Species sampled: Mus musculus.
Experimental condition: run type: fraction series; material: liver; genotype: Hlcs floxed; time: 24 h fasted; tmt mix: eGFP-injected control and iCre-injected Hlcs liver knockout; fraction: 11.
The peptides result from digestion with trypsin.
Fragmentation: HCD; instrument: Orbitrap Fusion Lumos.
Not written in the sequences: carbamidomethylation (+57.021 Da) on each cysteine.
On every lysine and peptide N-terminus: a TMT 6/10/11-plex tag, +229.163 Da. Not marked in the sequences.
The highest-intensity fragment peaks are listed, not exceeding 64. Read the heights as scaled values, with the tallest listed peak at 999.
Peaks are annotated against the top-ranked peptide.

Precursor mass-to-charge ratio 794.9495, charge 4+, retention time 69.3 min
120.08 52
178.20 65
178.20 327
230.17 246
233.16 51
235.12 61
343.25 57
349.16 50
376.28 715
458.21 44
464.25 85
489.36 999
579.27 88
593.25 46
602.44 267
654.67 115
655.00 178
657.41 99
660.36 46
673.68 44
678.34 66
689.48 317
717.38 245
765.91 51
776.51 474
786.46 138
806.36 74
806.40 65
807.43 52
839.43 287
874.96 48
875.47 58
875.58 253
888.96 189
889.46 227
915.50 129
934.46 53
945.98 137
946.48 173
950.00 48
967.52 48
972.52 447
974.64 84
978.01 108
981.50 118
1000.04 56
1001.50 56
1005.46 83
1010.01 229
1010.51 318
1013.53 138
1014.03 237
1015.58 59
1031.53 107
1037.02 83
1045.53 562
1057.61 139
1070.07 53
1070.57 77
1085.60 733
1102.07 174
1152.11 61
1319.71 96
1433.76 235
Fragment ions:
m/z 376.28: y1+
m/z 489.36: y2+
m/z 602.44: y3+
m/z 689.48: y4+
m/z 776.51: y5+
m/z 875.58: y6+
m/z 974.64: y7+
m/z 343.25: b1+
m/z 657.41: b4+
m/z 786.46: b5+
m/z 915.50: b6+
m/z 972.52: b7+
m/z 1085.60: b8+
m/z 1319.71: b10+
m/z 660.36: b10++
m/z 1433.76: b11+
m/z 717.38: b11++
m/z 765.91: b12++
m/z 839.43: b13++
m/z 888.96: b14++
m/z 945.98: b15++
m/z 981.50: b16++
m/z 1010.01: b17++
m/z 1045.53: b18++
m/z 1102.07: b19++
m/z 1001.50: b17-NH3++
m/z 1037.02: b18-NH3++
m/z 1057.61: a8+
m/z 235.12: internal-PH
m/z 349.16: internal-PHN
m/z 458.21: internal-NPM(+15.99)V
m/z 593.25: internal-PHNPM(+15.99)
m/z 230.17: intact tag
m/z 889.46: b14++ iso1
m/z 946.48: b15++ iso1
m/z 1010.51: b17++ iso1
Likeliest peptide: LSLNEEGIPHNPM(+15.99)VNAGAIVVSSLIK
Estimated confidence: confident, 99%
Other possibilities: nothing close
Chemical formula: C135[13C]8H240N34[15N]2O42S
Precursor mass error: +0.3 ppm
Intensity explained: 77%
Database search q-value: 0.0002
Organism: Mus musculus
Observed mass: 3175.769 Da